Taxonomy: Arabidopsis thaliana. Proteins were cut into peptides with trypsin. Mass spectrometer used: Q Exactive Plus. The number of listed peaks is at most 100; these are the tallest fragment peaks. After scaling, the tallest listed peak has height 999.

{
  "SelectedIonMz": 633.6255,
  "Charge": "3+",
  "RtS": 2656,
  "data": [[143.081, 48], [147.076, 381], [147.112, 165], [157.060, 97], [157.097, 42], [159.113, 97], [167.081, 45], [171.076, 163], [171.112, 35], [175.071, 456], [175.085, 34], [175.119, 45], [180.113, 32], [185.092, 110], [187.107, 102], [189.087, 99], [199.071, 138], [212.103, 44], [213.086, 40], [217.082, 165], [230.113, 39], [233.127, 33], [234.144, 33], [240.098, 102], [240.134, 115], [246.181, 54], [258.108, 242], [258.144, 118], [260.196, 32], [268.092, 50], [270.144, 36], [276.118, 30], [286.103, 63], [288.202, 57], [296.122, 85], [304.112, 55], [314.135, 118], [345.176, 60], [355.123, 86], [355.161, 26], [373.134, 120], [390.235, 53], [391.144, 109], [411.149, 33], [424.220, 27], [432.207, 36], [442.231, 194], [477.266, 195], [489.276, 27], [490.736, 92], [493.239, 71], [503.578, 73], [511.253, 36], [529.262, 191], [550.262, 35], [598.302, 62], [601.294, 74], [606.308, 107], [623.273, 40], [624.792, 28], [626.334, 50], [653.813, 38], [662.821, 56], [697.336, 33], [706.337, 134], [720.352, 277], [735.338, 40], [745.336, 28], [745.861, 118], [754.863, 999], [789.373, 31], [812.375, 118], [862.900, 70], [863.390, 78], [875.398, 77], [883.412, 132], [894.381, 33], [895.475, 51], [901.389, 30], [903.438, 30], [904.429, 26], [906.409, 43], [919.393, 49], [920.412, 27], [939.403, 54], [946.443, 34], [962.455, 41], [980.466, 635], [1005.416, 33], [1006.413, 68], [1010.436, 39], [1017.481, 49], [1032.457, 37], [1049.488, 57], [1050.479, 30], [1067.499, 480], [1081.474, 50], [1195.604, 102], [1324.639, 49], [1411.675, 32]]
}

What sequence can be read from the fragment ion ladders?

At charge 3+, a precursor m/z of 633.6255 gives a neutral mass of 1897.855 Da.

y ions, from the C-terminus, starting at water plus a proton (19.018):
y1 147.112: +128.094 = K
y2 246.181: +99.069 = V
y4 390.235: +144.054 = maybe G + S; order not shown
y5 477.266: +87.031 = S
y6 606.308: +129.042 = E
y7 720.352: +114.044 = N
y8 883.412: +163.060 = Y
y9 980.466: +97.054 = P
y10 1067.499: +87.033 = S
y11 1195.604: +128.105 = K
y12 1324.639: +129.035 = E
y13 1411.675: +87.036 = S
Final y -> MH+: 487.19 = a stretch of undetermined residues

b series, N-terminal residue first, counted from a proton (1.007):
b2 175.071: +174.064 = maybe A + C, or S + S; order not shown
b3 276.118: +101.047 = T
b4 391.144: +115.026 = D
b? 919.393: +528.249 = a stretch of undetermined residues

Joining the ladders at b 391.144 and y 1411.675: 97.05 = P

Result: <gap 174.064>TDPSEKSPYNES<gap 144.054>VK, incomplete where a mass is shown.

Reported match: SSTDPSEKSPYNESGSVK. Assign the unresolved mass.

174.064 = SS (calculated 174.064)
144.054 = GS (calculated 144.053)
Peptide mass: 1897.854 Da (calculated).

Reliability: 99%
Interpreted peaks: 147.112 -> y(1), 246.181 -> y(2), 390.235 -> y(4), 477.266 -> y(5), 606.308 -> y(6), 720.352 -> y(7), 883.412 -> y(8), 980.466 -> y(9), 490.736 -> y(9)++, 1067.499 -> y(10), 1195.604 -> y(11), 598.302 -> y(11)++, 1324.639 -> y(12), 662.821 -> y(12)++, 1411.675 -> y(13), 706.337 -> y(13)++, 754.863 -> y(14)++, 812.375 -> y(15)++, 862.900 -> y(16)++, 906.409 -> y(17)++, 175.071 -> b(2), 276.118 -> b(3), 391.144 -> b(4), 919.393 -> b(9), 187.107 -> y(4)-NH3++, 962.455 -> y(9)-H2O, 1049.488 -> y(10)-H2O, 1050.479 -> y(10)-NH3, 653.813 -> y(12)-H2O++, 697.336 -> y(13)-H2O++, 745.861 -> y(14)-H2O++, 157.060 -> b(2)-H2O, 258.108 -> b(3)-H2O, 373.134 -> b(4)-H2O, 901.389 -> b(9)-H2O, 147.076 -> a(2), 157.097 -> PS-CO internal, 167.081 -> PS-H2O internal, 171.076 -> ST-H2O internal, 185.092 -> PS internal, 189.087 -> ST internal, 199.071 -> TD-H2O internal, 213.086 -> DP internal, 217.082 -> TD internal, 286.103 -> STD-H2O internal, 296.122 -> TDP-H2O internal, 304.112 -> STD internal, 314.135 -> TDP internal, 345.176 -> SEK internal, 432.207 -> SEKS internal, 442.231 -> PSEK internal, 529.262 -> PSEKS internal
Looks chimeric with: SVAAGM[+15.9949]NAM[+15.9949]DLR [z=2] - 175.119 -> y(1), 258.144 -> b(3), 288.202 -> y(2), 550.262 -> y(4), 939.403 -> y(8), 1010.436 -> y(9), 1081.474 -> y(10)